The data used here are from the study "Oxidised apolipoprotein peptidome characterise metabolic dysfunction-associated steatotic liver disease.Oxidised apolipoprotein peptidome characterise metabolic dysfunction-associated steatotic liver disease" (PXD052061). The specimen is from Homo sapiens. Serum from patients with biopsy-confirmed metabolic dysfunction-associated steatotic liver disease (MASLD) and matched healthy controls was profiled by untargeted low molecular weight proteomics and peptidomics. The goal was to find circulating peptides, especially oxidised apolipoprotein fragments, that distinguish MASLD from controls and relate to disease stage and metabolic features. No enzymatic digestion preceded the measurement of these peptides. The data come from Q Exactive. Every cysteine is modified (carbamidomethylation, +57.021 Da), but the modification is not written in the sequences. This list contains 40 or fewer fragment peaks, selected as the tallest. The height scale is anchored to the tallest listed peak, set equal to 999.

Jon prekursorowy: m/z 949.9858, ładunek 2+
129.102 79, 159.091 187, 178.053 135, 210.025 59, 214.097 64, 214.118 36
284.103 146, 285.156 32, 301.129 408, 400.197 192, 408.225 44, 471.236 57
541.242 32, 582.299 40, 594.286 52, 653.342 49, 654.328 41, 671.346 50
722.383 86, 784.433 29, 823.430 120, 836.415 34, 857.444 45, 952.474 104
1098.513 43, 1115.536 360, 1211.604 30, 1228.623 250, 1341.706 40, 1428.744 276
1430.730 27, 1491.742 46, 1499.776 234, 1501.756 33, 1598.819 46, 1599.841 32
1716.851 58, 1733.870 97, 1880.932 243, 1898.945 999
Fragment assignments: Imm-W (159.091); internal-NV (214.118); b2-NH3 (284.103); internal-NVA (285.156); b2 (301.129); b3 (400.197); y3 (408.225); b4 (471.236); b5-NH3 (541.242); y5 (594.286); b11++ (653.342); b6-NH3 (654.328); b6 (671.346); y6 (722.383); b7 (784.433); y7 (823.430); y8 (952.474); y9-NH3 (1098.513); y9 (1115.536); y10-NH3 (1211.604); y10 (1228.623); y11 (1341.706); y12 (1428.744); b13 (1491.742); y13 (1499.776); b15-NH3 (1716.851); b15 (1733.870)
Suggested sequence: WNVASLIYETKGEKNF, high
Formula: C88H131N21O26
Theoretical neutral mass: 1897.9574 Da
From protein: Complement component C9 (C9, P02748)
Observed mass: 1897.957 Da
Order not shown by the fragments: W1-N2, G12-E13, K14-N15